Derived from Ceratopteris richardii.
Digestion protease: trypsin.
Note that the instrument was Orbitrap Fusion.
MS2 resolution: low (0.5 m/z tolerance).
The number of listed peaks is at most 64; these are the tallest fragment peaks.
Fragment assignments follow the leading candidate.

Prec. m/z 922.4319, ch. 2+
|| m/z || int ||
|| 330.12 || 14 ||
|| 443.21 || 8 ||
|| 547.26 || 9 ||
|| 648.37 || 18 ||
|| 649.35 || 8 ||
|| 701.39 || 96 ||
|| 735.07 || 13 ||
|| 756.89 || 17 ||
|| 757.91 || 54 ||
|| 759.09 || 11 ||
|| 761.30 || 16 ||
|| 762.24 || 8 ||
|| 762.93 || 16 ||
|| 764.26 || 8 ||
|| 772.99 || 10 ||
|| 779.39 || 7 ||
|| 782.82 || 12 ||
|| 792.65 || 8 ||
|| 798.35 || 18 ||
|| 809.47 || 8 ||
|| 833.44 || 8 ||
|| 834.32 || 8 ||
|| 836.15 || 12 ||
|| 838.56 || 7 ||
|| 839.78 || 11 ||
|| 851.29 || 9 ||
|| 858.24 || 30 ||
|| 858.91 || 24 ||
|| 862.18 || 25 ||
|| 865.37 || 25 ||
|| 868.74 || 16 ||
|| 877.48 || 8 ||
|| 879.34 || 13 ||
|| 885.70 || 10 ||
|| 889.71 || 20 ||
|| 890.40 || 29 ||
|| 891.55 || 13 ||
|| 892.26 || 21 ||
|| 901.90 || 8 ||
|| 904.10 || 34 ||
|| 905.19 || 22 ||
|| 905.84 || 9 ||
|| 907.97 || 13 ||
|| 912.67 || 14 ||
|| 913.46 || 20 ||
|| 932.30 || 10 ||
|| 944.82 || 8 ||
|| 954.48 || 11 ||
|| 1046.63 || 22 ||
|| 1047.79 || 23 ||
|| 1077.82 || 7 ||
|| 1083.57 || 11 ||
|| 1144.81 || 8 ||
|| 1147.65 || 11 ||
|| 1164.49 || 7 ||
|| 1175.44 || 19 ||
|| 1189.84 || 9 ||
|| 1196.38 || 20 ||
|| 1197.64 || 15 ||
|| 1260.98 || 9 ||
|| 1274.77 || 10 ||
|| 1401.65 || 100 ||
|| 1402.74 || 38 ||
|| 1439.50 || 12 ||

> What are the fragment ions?
547.26 [y4+], 648.37 [y5+ +T], 761.30 [y6+ +L], 890.40 [y7+ +E], 1046.63 [y9+ +GV], 1175.44 [y10+ +E], 1401.65 [y12+ +PE], 701.39 [y12++], 757.91 [y13++ +L], 330.12 [b3+ +DVD], 443.21 [b4+ +L], 798.35 [b7+ +PEE], 954.48 [b9+ +GV], 1083.57 [b10+ +E], 1196.38 [b11+ +L], 913.46 [p-H2O++], 649.35 [y5+ M+1], 762.24 [y6+ M+1], 891.55 [y7+ M+1], 1402.74 [y12+ M+1]

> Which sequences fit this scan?
DVDLPEEGVELTNEER 99%

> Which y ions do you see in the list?
y4, y5, y6, y7, y9, y10, y12 and y13.

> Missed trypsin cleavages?
There are none.

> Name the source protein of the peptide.
magnesium chelatase (KP509_29G000200, A0A8T2R3X6), residues 818 to 833.

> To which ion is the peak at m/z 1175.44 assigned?
The peak at m/z 1175.44 is assigned to y10+, which represents the last 10 residues (EGVELTNEER), charge 1+.